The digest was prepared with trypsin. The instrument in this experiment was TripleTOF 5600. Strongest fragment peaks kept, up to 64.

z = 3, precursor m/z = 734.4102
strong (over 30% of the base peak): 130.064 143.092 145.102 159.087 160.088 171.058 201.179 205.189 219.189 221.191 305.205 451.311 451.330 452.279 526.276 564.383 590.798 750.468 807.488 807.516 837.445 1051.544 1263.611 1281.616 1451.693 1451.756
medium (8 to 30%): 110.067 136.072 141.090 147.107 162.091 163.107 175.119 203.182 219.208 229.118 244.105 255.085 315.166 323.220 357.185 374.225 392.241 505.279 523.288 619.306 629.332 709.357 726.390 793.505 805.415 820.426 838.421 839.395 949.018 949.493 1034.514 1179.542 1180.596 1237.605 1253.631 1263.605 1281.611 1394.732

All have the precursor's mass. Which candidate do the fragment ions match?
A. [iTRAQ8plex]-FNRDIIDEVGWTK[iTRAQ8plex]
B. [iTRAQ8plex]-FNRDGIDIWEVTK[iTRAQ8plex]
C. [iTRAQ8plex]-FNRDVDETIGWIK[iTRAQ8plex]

C fits best. Match counts for b and y ions: 3 for A, 3 for B and 12 for C.

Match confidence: 0.99
Peak labels: 451.311 is y(1), 452.279 is b(1), 526.276 is b(6) 2+, 590.798 is b(7) 2+, 750.468 is y(3), 807.516 is y(4), 820.426 is b(4)-NH3, 837.445 is b(4), 1034.514 is b(6)-NH3, 1051.544 is b(6), 1180.596 is b(7), 1253.631 is a(8), 1263.611 is b(8)-H2O, 1281.616 is b(8), 1394.732 is b(9), 1451.756 is b(10)